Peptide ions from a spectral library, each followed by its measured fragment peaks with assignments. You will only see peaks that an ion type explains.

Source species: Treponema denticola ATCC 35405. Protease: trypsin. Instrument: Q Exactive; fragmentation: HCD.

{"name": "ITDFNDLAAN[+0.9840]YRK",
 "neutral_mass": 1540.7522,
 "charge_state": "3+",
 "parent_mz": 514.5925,
 "peakList": {"120.081": [985, "F immonium"], "129.102": [413, "y1-H2O"], "130.086": [137, "y1-NH3"], "136.076": [433, "Y immonium"], "147.113": [204, "y1"], "187.144": [331, "a2"], "189.087": [112, "internal TD-CO"], "197.129": [65, "b2-H2O"], "215.139": [163, "b2"], "217.081": [213, "internal TD"], "230.077": [198, "internal ND"], "235.108": [598, "internal DF-CO"], "262.118": [130, "internal FN"], "263.102": [156, "internal DF"], "286.188": [60, "y2-NH3"], "312.156": [67, "b3-H2O"], "343.161": [82, "internal NDL"], "377.146": [258, "internal DFN"], "449.250": [125, "y3-NH3"], "466.278": [999, "y3"], "492.173": [107, "internal DFND"], "581.306": [168, "y4"], "652.343": [275, "y5"], "723.379": [516, "y6"], "836.465": [256, "y7"], "951.492": [162, "y8"], "1048.510": [60, "y9-NH3"], "1065.536": [139, "y9"]}}
Certainty: high